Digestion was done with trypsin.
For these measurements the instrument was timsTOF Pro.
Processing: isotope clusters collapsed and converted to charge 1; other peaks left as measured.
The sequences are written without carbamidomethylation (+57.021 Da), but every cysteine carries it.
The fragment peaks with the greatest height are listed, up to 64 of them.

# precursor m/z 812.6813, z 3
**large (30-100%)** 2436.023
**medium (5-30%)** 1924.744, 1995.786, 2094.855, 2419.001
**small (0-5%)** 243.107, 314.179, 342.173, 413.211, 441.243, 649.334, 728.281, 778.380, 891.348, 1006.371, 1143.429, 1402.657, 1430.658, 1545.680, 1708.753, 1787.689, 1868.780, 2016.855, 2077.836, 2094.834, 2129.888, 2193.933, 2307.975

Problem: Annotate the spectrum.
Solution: 243.11 (b3) | 342.17 (b4) | 441.24 (b5) | 649.33 (b7) | 728.28 (y5) | 778.38 (b8) | 891.35 (y6) | 1006.37 (y7) | 1143.43 (y8) | 1402.66 (a13) | 1430.66 (b13) | 1545.68 (b14) | 1708.75 (b15) | 1787.69 (y13) | 1868.78 (b16) | 1924.74 (y14) | 1995.79 (y15) | 2077.84 (y16-NH3) | 2094.86 (y16) | 2129.89 (b18) | 2193.93 (y17) | 2307.98 (y18) | 2436.02 (precursor)

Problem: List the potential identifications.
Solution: GANVVAHEQNSWHDYCFNCK (prob. 0.99)